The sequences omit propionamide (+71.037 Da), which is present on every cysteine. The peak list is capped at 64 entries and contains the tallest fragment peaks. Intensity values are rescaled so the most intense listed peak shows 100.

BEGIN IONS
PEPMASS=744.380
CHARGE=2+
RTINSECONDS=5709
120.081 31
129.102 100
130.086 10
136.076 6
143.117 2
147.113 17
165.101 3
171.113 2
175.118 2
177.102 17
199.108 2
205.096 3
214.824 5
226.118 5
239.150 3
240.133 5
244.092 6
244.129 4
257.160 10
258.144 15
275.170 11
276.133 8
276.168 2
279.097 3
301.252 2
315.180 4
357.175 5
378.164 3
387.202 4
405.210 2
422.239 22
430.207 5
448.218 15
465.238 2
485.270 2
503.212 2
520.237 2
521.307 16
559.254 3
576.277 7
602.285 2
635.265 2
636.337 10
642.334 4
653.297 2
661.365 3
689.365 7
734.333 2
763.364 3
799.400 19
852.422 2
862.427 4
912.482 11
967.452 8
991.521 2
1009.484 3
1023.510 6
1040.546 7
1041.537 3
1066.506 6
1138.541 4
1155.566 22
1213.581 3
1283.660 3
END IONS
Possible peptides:
  GFKDQIYDVFQK (0.99)
Elemental formula: C70H102N16O20
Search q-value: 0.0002
Neutral mass: 1486.745 Da
Stretches of unproven order: G1-F2
Marked peaks: 129.102 [y1-H2O], 120.081 [imm F], 1155.566 [y9], 422.239 [y3], 799.400 [y6], 147.113 [y1], 177.102 [a2], 521.307 [y4], 448.218 [b4], 258.144 [y2-NH3], 275.170 [y2], 912.482 [y7], 636.337 [y5], 257.160 [y2-H2O], 130.086 [y1-NH3], 276.133 [FQ internal], 967.452 [b8], 576.277 [b5], 1040.546 [y8], 689.365 [b6], 136.076 [imm Y], 244.092 [DQ internal], 1023.510 [y8-NH3], 357.175 [DQI internal], 430.207 [b4-H2O], 244.129 [KD internal], 1138.541 [y9-NH3], 642.334 [y10^2], 315.180 [b3-H2O], 378.164 [YDV internal], 559.254 [b5-NH3], 1213.581 [b10], 279.097 [YD internal], 1283.660 [y10], 661.365 [a6], 205.096 [b2], 276.168 [FK internal], 485.270 [KDQI internal], 852.422 [b7], 520.237 [DQIY internal], 405.210 [y3-NH3]

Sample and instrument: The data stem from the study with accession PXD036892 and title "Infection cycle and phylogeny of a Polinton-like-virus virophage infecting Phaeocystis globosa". Experimental condition: method: Q Exactive HF. For digestion, trypsin was used. Peptides were fragmented with HCD.